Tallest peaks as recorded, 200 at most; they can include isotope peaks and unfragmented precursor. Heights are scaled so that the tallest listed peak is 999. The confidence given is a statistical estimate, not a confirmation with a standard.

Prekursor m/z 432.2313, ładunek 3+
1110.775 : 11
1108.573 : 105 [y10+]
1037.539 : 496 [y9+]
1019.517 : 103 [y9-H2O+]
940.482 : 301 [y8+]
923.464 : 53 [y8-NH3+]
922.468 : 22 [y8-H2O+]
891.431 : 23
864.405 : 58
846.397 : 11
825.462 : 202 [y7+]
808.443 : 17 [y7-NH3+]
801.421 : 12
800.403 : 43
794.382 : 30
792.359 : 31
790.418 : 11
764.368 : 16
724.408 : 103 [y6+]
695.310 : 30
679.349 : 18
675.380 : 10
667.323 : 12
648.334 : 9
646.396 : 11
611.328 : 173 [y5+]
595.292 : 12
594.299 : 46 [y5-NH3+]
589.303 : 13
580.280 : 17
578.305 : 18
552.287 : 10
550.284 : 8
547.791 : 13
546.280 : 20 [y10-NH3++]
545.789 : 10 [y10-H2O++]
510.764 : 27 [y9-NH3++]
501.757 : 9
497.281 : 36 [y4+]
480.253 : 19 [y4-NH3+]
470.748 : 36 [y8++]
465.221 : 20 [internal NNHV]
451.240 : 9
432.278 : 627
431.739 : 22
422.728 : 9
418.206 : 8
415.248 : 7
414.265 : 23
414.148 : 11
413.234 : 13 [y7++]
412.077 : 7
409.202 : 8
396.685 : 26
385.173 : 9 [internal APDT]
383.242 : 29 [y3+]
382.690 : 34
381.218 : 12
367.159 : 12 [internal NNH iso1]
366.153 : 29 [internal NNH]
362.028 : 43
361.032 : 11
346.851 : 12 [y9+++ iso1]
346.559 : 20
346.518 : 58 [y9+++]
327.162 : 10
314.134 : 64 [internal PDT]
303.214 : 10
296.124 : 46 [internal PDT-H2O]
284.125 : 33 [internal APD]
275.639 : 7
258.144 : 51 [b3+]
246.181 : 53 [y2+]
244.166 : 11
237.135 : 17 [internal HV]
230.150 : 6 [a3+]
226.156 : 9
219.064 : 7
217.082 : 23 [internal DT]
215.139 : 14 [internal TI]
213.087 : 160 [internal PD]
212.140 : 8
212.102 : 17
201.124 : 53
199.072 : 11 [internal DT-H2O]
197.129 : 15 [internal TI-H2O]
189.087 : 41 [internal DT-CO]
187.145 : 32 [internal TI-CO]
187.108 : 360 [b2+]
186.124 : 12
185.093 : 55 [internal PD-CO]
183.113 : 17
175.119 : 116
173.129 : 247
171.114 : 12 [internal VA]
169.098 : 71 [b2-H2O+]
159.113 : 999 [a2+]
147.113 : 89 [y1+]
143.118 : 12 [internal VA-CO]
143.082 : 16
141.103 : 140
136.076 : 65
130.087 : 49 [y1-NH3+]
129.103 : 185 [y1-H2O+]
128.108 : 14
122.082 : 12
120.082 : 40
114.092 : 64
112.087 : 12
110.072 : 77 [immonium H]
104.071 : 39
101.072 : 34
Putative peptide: SVAPDTINNHVK [confident]
Elemental formula: C55H91N17O19 | Calculated mass: 1293.6677 Da | Backbone bonds with an ion: 10 of 11 | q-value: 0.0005 | Taxon: Homo sapiens | Residues whose order the peaks leave open: S1-V2

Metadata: Species sampled: Homo sapiens. Recorded for this sample: extract: MHC class I immunoprecipitated peptides. The spectra come from peptides that were not subjected to protease digestion. What were the spectra measured on? orbitrap.